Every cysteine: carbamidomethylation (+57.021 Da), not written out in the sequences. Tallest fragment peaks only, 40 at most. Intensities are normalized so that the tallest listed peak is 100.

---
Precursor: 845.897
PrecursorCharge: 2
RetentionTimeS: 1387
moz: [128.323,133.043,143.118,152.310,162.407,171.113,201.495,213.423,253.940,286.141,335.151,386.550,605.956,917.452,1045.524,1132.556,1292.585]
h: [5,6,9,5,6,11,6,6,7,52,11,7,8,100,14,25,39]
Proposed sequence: GIDICSQPKEVECR
Posterior probability: 99%
Share of listed intensity explained: 84% | Bond coverage: 7 of 13 | Observed mass: 1689.779 Da | Specificity: one end was not made by the enzyme | Order not fixed by the main ion series: G1-I2, P8-E12, C13-R14
Peaks accounted for: Imm-C(cam) at 133.043 | a2 at 143.118 | b2 at 171.113 | b3 at 286.141 | y2 at 335.151 | y7 at 917.452 | y8 at 1045.524 | y9 at 1132.556 | y10 at 1292.585

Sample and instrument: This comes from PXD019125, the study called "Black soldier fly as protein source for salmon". The sample was taken from Salmo salar. Experimental condition: material: skin mucus; time: 7 weeks of feeding. The peptides result from digestion with trypsin. Fragmentation: HCD; instrument: Q Exactive.